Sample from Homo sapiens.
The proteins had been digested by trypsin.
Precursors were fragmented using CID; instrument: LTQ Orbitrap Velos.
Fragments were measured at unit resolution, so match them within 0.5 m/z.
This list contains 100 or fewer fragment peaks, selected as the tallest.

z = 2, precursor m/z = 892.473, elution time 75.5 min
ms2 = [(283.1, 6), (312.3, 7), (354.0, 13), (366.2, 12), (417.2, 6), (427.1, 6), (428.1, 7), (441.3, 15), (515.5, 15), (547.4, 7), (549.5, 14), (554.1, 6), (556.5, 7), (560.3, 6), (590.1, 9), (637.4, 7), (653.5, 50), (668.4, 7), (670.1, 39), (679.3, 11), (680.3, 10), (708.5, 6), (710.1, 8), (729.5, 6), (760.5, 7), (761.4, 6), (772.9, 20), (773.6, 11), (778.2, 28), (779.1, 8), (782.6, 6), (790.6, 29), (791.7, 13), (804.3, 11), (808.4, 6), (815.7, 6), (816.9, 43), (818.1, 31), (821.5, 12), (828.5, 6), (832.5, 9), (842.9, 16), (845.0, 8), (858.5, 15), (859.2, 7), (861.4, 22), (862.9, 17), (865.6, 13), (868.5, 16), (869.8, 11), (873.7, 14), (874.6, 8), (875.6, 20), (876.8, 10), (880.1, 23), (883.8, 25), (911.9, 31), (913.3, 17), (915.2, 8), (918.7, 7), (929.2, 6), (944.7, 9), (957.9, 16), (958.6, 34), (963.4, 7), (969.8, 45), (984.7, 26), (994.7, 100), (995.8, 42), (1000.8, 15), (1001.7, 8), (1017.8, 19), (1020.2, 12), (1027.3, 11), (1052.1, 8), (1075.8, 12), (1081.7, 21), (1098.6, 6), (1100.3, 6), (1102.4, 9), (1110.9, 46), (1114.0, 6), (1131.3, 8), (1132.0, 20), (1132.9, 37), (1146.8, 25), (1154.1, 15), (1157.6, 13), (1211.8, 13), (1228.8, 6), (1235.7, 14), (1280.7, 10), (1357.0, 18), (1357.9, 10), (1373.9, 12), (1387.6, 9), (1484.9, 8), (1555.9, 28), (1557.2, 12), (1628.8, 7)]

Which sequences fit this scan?
QSVIQFSPPFPGAQAPL
ID confidence: secure, 98%

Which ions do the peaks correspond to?
y7 = 653.5, b7-NH3 = 773.6, y8-H2O = 782.6, b7 = 790.6, b7 M+1 = 791.7, p-H2O^2 = 883.8, b9 = 984.7, y10 = 994.7, y10 M+1 = 995.8, y11 = 1081.7, b11-NH3 or y12-NH3 = 1211.8, b14 = 1484.9, b15 = 1555.9

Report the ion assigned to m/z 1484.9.
mz=1484.9; ion=b14; description=the first 14 residues (QSVIQFSPPFPGAQ), charge 1+

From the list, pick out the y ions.
y7, y10 and y11.

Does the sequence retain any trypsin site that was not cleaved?
It has none.

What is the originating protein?
Protein strawberry notch homolog 2 (SBNO2, Q9Y2G9), residues 1350 to 1366.